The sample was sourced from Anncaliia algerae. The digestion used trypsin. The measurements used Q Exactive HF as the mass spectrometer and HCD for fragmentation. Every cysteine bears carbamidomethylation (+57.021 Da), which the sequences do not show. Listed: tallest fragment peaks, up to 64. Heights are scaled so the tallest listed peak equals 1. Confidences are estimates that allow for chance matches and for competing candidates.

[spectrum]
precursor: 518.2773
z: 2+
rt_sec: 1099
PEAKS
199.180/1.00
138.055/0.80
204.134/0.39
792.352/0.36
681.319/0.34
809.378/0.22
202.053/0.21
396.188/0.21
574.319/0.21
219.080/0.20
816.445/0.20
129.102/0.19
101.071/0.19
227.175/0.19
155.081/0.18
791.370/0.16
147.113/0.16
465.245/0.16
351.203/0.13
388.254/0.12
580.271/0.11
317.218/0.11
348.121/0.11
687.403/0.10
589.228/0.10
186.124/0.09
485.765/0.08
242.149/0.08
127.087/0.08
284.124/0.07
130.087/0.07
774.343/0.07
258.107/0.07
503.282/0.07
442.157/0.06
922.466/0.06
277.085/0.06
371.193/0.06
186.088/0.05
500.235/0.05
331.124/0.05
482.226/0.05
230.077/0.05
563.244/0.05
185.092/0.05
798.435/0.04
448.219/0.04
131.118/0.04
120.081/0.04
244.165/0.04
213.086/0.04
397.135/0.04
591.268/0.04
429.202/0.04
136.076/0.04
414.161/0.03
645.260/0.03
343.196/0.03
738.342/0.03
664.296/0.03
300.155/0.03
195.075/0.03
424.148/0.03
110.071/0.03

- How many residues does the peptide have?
  Length: 9 residues.

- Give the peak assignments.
  y1 +K = 147.11; y2 +G = 204.13; y3 +F = 351.20; y4 +N = 465.25; y5 +D = 580.27; y6 +T = 681.32; y7 +Q = 809.38; y8 +L = 922.47; b2 +LL = 227.18; y1-H2O = 129.10; y1-NH3 = 130.09; y2-H2O = 186.12; y4-NH3 = 448.22; y5-NH3 = 563.24; y6-NH3 = 664.30; y7-H2O = 791.37; y7-NH3 = 792.35; y7-H2O(2+) = 396.19; a2 = 199.18; DN internal = 230.08; LQ internal = 242.15; TDN internal = 331.12; LQT internal = 343.20; imm(Q) = 101.07; imm(F) = 120.08

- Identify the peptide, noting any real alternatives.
  LLQTDNFGK (99%)

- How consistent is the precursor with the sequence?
  The calculated value is m/z 518.2771, and the resulting error is +0.4 ppm.

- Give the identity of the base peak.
  For m/z 199.180, the assignment is a2: the first 2 residues (LL), charge 1+, minus CO.

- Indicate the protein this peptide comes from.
  40S ribosomal protein S1 (H312_01380, A0A059F1W5), residues 177 to 185.

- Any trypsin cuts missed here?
  Count: 0.